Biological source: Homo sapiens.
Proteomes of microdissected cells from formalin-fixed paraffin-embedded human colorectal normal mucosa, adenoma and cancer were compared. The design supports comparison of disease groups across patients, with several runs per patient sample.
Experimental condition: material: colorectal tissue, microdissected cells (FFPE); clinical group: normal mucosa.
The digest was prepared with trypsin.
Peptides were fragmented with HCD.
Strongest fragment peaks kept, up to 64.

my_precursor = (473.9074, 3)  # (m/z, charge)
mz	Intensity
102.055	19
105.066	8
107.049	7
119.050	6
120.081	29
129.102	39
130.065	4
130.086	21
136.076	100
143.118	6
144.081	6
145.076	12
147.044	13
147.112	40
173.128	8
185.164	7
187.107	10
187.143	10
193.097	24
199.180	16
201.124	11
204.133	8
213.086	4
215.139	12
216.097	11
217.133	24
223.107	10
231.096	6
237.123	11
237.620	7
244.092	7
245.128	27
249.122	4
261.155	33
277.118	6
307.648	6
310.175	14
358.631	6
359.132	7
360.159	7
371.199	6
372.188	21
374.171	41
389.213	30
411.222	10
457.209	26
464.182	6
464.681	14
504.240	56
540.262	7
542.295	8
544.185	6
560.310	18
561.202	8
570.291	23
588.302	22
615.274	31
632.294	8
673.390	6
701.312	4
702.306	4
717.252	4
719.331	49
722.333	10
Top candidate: PFETLLSQN[+0.9840]QGGK (98%)
Mass error: -2.7 ppm | Bonds covered: 10 of 12 | Taxon: Homo sapiens | Observed mass: 1418.700 Da
Assigned peaks: {"147.112": "y1", "204.133": "y2", "261.155": "y3", "389.213": "y4", "504.240": "y5", "632.294": "y6", "719.331": "y7", "245.128": "b2", "374.171": "b3", "588.302": "b5", "129.102": "y1-H2O", "130.086": "y1-NH3", "187.107": "y2-NH3", "372.188": "y4-NH3", "615.274": "y6-NH3", "702.306": "y7-NH3", "457.209": "b4-H2O", "570.291": "b5-H2O", "217.133": "a2", "560.310": "a5", "173.128": "LS-CO internal", "187.143": "TL-CO internal", "201.124": "LS internal", "213.086": "ET-H2O internal", "215.139": "TL internal", "216.097": "SQ internal", "231.096": "ET internal", "244.092": "QN[+0.9840] internal", "249.122": "FE-CO internal", "277.118": "FE internal", "102.055": "imm. E", "120.081": "imm. F"}